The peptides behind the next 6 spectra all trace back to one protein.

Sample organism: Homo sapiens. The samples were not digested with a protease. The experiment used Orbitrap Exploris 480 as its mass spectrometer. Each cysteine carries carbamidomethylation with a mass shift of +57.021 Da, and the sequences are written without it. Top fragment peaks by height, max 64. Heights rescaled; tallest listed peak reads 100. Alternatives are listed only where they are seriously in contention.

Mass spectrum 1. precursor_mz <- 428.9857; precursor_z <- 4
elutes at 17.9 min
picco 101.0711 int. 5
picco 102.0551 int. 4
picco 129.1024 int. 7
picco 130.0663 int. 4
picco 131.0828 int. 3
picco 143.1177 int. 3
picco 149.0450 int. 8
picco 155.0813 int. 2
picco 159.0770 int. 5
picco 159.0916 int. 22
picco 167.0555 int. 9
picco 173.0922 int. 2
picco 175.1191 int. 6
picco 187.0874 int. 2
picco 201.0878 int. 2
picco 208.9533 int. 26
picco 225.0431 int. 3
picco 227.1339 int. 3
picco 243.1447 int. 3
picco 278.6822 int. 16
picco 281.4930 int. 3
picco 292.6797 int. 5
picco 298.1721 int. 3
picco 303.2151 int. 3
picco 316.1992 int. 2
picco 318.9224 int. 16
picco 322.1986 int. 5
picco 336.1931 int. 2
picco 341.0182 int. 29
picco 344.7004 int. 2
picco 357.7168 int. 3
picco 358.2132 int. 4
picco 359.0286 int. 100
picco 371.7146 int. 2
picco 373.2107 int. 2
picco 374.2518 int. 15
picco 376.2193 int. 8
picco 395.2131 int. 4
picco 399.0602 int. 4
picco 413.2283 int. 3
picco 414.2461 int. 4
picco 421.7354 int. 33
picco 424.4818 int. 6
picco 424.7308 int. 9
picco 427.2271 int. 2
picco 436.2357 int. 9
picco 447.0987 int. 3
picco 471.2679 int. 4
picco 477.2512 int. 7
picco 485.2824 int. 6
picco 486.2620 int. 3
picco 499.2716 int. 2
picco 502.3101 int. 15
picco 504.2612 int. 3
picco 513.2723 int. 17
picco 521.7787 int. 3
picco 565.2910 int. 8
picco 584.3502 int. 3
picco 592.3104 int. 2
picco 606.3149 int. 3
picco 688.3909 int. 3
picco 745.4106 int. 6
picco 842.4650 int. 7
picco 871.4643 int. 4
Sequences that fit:
#1 REKGLSAEPGWQAKR (prob. 0.99)
Fragment ions: {"421.7354": "y7²⁺", "159.0916": "imm(W)", "513.2723": "b10²⁺", "374.2518": "y3", "502.3101": "y4", "436.2357": "b8²⁺", "424.7308": "prec-NH3⁴⁺", "565.2910": "y10²⁺", "477.2512": "y8-H2O²⁺", "842.4650": "y7", "175.1191": "y1", "424.4818": "prec-H2O⁴⁺", "485.2824": "y4-NH3", "745.4106": "y6", "292.6797": "b5²⁺", "159.0770": "int SA", "101.0711": "imm(Q)", "102.0551": "imm(E)", "471.2679": "b4", "414.2461": "b3", "871.4643": "b8", "688.3909": "y5", "303.2151": "y2", "486.2620": "y8²⁺", "281.4930": "y7³⁺", "606.3149": "b11²⁺", "584.3502": "b5", "131.0828": "int SA-CO", "521.7787": "y9²⁺", "243.1447": "y4-NH3²⁺", "227.1339": "b4-H2O²⁺", "155.0813": "int PG", "344.7004": "y5²⁺", "371.7146": "b7²⁺", "373.2107": "y6²⁺", "336.1931": "b6²⁺", "427.2271": "b8-H2O²⁺", "201.0878": "int AE", "173.0922": "int AE-CO"}

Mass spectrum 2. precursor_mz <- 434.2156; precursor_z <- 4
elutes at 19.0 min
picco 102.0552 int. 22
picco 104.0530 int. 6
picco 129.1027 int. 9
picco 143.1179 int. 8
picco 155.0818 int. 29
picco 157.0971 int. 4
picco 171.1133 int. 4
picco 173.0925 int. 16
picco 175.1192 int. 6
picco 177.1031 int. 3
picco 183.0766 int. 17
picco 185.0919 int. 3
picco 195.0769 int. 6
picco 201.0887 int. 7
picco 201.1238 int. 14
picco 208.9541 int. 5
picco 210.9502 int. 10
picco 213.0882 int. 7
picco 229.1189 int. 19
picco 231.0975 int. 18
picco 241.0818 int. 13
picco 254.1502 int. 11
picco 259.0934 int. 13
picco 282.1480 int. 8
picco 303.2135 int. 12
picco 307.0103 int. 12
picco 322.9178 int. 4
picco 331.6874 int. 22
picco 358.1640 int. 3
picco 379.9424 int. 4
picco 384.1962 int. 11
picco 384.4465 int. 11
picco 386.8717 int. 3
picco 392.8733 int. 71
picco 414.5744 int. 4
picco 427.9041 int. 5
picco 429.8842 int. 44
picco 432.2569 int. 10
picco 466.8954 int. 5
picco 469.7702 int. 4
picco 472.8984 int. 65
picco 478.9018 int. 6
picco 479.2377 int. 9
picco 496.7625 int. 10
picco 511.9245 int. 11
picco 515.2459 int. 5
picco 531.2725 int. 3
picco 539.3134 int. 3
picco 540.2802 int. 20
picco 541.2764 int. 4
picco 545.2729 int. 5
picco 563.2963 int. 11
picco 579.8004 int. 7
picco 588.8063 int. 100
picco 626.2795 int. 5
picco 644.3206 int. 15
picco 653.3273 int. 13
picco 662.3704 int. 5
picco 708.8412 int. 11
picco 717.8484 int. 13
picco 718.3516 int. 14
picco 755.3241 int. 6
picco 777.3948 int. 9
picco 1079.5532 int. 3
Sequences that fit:
#1 EAVEEPSSKDVMEKR (prob. 0.99)
Fragment ions: {"588.8063": "y10²⁺", "392.8733": "y10³⁺", "331.6874": "y5²⁺", "102.0552": "a1", "540.2802": "y9²⁺", "229.1189": "int VE", "231.0975": "int EE-CO", "183.0766": "b2-H2O", "173.0925": "a2", "644.3206": "y11-H2O²⁺", "718.3516": "y12²⁺ isotope", "201.1238": "int VE-CO", "241.0818": "int EE-H2O", "717.8484": "y12²⁺", "259.0934": "int EE", "653.3273": "y11²⁺", "303.2135": "y2", "384.4465": "y13⁴⁺ isotope", "563.2963": "y4", "384.1962": "y13⁴⁺", "511.9245": "y13³⁺", "708.8412": "y12-H2O²⁺", "432.2569": "y3", "496.7625": "y8²⁺", "479.2377": "y12³⁺ isotope", "777.3948": "y6", "143.1179": "int AV-CO", "201.0887": "b2", "579.8004": "y10-H2O²⁺", "478.9018": "y12³⁺", "175.1192": "y1", "104.0530": "imm(M)", "515.2459": "int PSSKD", "662.3704": "y5", "157.0971": "int PS-CO", "171.1133": "int AV", "358.1640": "int VEE", "531.2725": "y9-H2O²⁺", "185.0919": "int PS", "1079.5532": "y9"}

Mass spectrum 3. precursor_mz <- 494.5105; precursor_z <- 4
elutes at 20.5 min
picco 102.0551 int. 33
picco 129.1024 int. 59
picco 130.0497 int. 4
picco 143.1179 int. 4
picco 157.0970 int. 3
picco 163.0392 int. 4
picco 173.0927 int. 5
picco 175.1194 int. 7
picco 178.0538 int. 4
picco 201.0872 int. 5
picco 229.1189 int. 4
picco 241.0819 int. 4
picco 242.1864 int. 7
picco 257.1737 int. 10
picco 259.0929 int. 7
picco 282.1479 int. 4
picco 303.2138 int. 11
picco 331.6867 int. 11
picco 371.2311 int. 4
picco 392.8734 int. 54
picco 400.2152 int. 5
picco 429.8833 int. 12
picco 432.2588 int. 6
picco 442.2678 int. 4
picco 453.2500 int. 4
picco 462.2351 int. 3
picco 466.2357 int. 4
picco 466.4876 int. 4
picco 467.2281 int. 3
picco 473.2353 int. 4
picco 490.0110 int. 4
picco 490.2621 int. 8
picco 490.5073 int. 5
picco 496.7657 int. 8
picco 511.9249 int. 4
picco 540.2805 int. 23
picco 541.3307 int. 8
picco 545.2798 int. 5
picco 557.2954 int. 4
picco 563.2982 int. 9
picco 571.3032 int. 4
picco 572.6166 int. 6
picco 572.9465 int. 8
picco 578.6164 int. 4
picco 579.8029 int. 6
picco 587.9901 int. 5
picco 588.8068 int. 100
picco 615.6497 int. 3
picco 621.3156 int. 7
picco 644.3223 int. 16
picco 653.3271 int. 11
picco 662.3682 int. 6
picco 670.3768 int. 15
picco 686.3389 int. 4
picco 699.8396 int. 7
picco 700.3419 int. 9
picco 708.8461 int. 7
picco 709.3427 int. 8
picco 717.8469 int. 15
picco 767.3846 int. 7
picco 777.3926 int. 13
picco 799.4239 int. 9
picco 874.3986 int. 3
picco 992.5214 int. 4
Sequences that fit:
#1 LKEAVEEPSSKDVMEKR (prob. 0.99)
Fragment ions: {"588.8068": "y10²⁺", "392.8734": "y10³⁺", "102.0551": "imm(E)", "540.2805": "y9²⁺", "644.3223": "y11-H2O²⁺", "670.3768": "b6", "717.8469": "y12²⁺", "777.3926": "y6", "653.3271": "y11²⁺", "303.2138": "y2", "331.6867": "y5²⁺", "563.2982": "y4", "799.4239": "b7", "496.7657": "y8²⁺", "541.3307": "b5", "709.3427": "y12-NH3²⁺", "490.2621": "prec-H2O⁴⁺ isotope", "767.3846": "y13²⁺", "242.1864": "b2", "621.3156": "y16³⁺", "259.0929": "int EE", "708.8461": "y12-H2O²⁺", "175.1194": "y1", "432.2588": "y3", "662.3682": "y5", "579.8029": "y10-H2O²⁺", "400.2152": "b7²⁺", "201.0872": "int EA", "173.0927": "int EA-CO", "545.2798": "y4-H2O", "371.2311": "b3", "282.1479": "y4²⁺", "490.0110": "prec-H2O⁴⁺", "442.2678": "b4", "466.2357": "y16⁴⁺", "241.0819": "int EE-H2O", "578.6164": "y15³⁺", "229.1189": "int VE", "453.2500": "y7²⁺", "466.4876": "y16⁴⁺ isotope", "992.5214": "y8", "511.9249": "y13³⁺"}

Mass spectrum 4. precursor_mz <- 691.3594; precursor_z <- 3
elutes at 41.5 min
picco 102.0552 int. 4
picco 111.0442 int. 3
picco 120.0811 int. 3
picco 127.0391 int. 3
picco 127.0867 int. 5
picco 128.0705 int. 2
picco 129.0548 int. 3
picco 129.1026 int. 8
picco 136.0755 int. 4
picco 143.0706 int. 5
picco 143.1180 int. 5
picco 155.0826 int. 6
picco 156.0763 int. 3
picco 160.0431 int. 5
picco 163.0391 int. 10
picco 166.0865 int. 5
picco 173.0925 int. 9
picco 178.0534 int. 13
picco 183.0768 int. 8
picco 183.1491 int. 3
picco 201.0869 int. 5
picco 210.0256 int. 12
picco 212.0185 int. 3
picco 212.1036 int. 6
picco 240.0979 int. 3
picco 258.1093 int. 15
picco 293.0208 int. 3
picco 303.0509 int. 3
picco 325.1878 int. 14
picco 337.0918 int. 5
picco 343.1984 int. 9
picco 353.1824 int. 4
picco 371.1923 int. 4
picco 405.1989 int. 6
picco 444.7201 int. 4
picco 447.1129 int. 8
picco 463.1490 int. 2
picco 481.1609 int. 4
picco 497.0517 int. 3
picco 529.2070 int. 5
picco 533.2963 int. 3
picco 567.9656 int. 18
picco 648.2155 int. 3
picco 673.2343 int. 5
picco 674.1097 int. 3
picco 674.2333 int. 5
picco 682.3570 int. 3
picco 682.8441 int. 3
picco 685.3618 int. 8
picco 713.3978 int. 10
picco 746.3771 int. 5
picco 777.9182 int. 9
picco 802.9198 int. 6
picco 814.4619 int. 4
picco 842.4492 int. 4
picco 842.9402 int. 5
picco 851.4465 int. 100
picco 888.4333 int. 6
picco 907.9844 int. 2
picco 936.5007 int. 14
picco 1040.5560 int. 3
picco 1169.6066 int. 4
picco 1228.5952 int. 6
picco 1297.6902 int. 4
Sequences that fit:
#1 EAGLPLQVRGYPEEKKEE (prob. 0.99)
Fragment ions: {"851.4465": "y14²⁺", "258.1093": "b3", "936.5007": "y16²⁺", "173.0925": "a2", "343.1984": "a4", "183.0768": "b2-H2O", "685.3618": "prec-H2O³⁺", "405.1989": "y3", "802.9198": "y13²⁺", "888.4333": "y7", "746.3771": "y12²⁺", "842.9402": "y14-NH3²⁺", "201.0869": "b2", "136.0755": "imm(Y)", "353.1824": "b4-H2O", "371.1923": "b4", "102.0552": "a1", "842.4492": "y14-H2O²⁺", "444.7201": "y7²⁺", "240.0979": "b3-H2O", "533.2963": "y4", "907.9844": "y15²⁺"}

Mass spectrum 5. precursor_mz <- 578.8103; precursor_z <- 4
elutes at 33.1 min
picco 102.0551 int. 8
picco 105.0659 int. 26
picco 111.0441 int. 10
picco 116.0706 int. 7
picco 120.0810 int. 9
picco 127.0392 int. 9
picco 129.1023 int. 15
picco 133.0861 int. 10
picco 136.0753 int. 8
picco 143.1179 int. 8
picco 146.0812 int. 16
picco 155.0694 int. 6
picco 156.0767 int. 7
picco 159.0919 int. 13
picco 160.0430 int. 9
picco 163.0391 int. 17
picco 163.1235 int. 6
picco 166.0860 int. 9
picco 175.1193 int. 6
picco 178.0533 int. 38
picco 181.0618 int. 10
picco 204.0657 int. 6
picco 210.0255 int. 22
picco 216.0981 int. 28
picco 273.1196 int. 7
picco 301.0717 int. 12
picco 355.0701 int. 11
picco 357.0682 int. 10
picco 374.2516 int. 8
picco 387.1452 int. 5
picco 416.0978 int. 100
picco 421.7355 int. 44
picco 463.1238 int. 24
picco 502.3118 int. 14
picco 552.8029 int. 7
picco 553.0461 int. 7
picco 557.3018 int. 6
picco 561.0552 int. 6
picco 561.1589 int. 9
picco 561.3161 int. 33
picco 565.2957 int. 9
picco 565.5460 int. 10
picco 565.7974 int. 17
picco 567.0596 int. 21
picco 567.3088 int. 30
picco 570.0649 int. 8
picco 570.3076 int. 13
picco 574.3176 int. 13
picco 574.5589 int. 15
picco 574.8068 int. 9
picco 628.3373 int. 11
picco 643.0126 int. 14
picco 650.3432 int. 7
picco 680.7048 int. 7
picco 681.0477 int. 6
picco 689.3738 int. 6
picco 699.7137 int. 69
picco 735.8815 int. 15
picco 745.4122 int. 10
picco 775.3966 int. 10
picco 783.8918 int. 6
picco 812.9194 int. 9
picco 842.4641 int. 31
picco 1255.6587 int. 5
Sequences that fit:
#1 SQGLVDREKGLSAEPGWQAKR (prob. 0.99)
Fragment ions: {"699.7137": "y19³⁺", "421.7355": "y7²⁺", "842.4641": "y7", "216.0981": "b2", "735.8815": "b14²⁺", "643.0126": "y17³⁺", "502.3118": "y4", "159.0919": "imm(W)", "775.3966": "b15-H2O²⁺", "745.4122": "y6", "812.9194": "b16²⁺", "565.2957": "y10²⁺", "374.2516": "y3", "102.0551": "imm(E)", "273.1196": "b3", "680.7048": "y18³⁺", "650.3432": "y12²⁺", "175.1193": "y1"}

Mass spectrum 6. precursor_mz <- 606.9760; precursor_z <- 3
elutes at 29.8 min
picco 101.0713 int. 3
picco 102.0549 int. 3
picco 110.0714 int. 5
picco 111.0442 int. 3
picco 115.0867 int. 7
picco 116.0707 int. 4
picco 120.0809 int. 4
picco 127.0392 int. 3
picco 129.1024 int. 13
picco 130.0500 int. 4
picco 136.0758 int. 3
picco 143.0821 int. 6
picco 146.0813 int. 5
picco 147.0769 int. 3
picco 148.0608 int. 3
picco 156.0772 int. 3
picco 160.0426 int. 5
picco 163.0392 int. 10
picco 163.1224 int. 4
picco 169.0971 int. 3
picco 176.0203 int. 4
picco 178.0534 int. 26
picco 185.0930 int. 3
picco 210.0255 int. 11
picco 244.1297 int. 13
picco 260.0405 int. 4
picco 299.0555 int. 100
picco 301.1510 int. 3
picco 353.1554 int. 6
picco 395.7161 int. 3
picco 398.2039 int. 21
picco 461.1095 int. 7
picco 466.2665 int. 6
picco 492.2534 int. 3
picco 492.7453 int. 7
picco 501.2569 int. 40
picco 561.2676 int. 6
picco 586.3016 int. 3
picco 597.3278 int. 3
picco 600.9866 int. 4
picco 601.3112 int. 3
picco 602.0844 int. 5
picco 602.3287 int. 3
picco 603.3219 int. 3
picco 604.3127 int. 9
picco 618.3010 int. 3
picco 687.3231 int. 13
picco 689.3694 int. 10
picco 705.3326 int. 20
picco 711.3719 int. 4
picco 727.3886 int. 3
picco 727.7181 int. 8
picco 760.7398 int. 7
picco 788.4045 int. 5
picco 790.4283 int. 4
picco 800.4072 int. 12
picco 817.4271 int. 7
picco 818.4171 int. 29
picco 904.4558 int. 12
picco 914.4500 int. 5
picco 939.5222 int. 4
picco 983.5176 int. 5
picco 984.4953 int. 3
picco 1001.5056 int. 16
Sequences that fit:
#1 NTHPPASLPSQKYPGPQ (prob. 0.99)
Fragment ions: {"501.2569": "y9²⁺", "818.4171": "b8", "398.2039": "y4", "705.3326": "b7", "1001.5056": "y9", "687.3231": "b7-H2O", "244.1297": "y2", "904.4558": "y8", "800.4072": "b8-H2O", "689.3694": "y6", "604.3127": "int PSQKY", "817.4271": "y7", "492.7453": "b10-H2O²⁺", "353.1554": "b3", "561.2676": "y5", "466.2665": "int PPASL", "788.4045": "b15²⁺", "110.0714": "imm(H)", "130.0500": "y1-NH3", "169.0971": "int PA", "185.0930": "int PS", "618.3010": "b6", "136.0758": "imm(Y)", "101.0713": "imm(Q)", "492.2534": "y9-H2O²⁺", "601.3112": "y11²⁺", "301.1510": "y3", "984.4953": "b10-H2O", "147.0769": "y1"}

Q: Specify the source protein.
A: Chromogranin-A (CHGA, P10645).

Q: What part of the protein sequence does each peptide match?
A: LKEAVEEPSSKDVMEKR (117-133), EAVEEPSSKDVMEKR (119-133), NTHPPASLPSQKYPGPQ (182-198), SQGLVDREKGLSAEPGWQAKR (207-227), REKGLSAEPGWQAKR (213-227), EAGLPLQVRGYPEEKKEE (404-421).

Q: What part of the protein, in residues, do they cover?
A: 16% of the sequence (73 out of 457 residues).